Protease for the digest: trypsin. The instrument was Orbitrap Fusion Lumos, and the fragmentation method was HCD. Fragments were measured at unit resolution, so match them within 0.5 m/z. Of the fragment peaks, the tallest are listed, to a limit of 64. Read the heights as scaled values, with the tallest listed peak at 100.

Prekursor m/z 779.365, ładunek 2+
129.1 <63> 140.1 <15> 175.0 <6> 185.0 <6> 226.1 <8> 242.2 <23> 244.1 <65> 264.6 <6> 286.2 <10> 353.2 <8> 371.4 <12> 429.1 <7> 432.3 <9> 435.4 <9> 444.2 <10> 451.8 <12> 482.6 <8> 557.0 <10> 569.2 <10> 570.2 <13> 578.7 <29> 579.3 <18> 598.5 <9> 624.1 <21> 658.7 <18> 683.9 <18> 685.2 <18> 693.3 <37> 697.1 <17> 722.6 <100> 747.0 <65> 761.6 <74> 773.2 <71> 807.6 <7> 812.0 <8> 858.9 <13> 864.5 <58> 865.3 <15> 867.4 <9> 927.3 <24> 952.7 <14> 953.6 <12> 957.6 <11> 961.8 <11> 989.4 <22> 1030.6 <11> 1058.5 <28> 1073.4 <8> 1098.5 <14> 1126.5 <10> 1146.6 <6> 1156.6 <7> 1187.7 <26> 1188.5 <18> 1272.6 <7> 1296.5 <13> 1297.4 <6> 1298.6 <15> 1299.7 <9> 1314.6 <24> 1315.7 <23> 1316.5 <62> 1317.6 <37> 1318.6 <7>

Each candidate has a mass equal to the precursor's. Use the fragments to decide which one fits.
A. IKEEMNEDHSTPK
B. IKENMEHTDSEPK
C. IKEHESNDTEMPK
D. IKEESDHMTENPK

A
Matching b and y ions: 15 for A, 10 for B, 9 for C and 10 for D.

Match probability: 99%
Annotation: {"244.1": "y2", "432.3": "y4", "569.2": "y5", "927.3": "y8", "1058.5": "y9", "1316.5": "y11", "658.7": "y11++", "722.6": "y12++", "242.2": "b2", "989.4": "b8", "1126.5": "b9", "1314.6": "b11", "129.1": "y1-H2O", "226.1": "y2-H2O", "1298.6": "y11-H2O", "353.2": "b3-H2O", "1296.5": "b11-H2O", "1098.5": "a9", "1299.7": "y11-H2O M+1", "1315.7": "b11 M+1", "1317.6": "y11 M+1"}